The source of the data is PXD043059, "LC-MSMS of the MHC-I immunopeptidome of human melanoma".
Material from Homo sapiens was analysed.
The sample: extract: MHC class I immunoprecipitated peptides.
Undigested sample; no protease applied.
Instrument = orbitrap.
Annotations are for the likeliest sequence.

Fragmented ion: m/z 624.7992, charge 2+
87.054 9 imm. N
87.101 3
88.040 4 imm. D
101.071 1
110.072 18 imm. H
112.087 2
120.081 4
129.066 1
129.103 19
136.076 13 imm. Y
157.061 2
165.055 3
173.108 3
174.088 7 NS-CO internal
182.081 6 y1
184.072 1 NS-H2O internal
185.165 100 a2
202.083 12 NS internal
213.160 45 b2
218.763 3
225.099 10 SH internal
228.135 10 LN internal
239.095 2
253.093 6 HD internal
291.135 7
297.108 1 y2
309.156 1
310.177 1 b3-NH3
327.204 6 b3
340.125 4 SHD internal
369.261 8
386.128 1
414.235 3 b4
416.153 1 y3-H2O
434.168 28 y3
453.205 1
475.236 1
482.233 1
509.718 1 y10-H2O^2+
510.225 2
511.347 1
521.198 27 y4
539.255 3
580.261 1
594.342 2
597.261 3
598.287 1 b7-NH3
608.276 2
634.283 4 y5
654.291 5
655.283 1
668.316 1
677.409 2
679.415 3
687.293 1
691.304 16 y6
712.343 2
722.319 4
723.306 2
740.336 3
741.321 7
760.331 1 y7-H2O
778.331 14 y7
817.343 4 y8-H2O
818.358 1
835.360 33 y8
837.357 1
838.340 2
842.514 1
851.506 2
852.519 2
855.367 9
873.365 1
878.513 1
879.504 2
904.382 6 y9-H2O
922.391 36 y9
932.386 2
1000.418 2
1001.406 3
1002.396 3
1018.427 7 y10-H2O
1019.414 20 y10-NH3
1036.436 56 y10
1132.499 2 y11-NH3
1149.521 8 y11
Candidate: VLNSGSGLSHDY
Certainty: near certain
Modifications: none
Elemental formula: C53H81N15O20
Share of listed intensity explained: 79%
Bond coverage: 11 of 11
Protein: DDB1- and CUL4-associated factor 5 (DCAF5, Q96JK2)
Order not shown by the fragments: none